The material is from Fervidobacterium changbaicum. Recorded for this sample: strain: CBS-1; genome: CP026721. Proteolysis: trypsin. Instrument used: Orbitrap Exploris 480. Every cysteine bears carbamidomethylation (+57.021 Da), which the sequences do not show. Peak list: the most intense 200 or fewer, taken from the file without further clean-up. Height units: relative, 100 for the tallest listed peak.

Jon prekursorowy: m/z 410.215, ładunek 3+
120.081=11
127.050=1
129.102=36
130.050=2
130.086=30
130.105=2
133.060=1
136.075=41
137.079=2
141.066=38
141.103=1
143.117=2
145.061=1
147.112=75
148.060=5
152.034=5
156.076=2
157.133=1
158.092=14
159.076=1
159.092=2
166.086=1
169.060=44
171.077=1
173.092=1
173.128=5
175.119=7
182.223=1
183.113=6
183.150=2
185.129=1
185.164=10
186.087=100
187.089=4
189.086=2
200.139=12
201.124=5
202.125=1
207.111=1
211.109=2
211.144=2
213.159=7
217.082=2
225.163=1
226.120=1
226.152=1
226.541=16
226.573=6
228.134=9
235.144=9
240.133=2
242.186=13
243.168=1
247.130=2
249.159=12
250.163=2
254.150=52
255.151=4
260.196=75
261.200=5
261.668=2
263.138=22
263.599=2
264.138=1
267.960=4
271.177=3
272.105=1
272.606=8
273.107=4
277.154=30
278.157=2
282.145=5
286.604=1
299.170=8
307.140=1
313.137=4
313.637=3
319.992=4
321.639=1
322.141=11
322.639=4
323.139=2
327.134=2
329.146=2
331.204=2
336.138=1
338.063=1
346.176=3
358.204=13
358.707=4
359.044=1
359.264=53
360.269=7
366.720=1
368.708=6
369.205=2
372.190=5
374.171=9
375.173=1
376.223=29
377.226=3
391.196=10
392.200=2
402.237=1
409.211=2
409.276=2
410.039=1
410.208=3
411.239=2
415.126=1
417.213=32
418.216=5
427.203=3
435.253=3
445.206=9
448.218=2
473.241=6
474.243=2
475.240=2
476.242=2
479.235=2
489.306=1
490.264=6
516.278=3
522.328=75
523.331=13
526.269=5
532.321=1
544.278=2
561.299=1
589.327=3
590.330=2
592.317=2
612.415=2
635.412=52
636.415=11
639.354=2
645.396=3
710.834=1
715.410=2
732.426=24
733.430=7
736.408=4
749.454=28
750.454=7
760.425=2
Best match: YITDPLVHDR
Conf.: strong, 90%
PTMs: none
Elemental formula: C55H85N15O17
Matched intensity: 12%
Bond coverage: 6 of 9
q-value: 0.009
Protein: Alpha/beta hydrolase (CBS1_08260, A0ABX5QTE8)
Protein positions: 155-164
Organism: Fervidobacterium changbaicum
Neutral mass: 1227.623 Da
Peaks accounted for: 136.075: Imm-Y, 137.079: Imm-Y 13C, 158.092: y1-NH3, 175.119: y1, 249.159: a2, 250.163: a2 13C, 277.154: b2, 278.157: b2 13C, 368.708: y6^2, 417.213: y7-H2O^2, 427.203: y3, 526.269: y4, 639.354: y5, 736.408: y6
Probable second peptide in the scan: ANIYVLK, charge 2, m/z 410.75; its peaks: 147.112: y1, 186.087: b2, 260.196: y2, 299.170: b3, 359.264: y3, 522.328: y4, 561.299: b5, 635.412: y5, 749.454: y6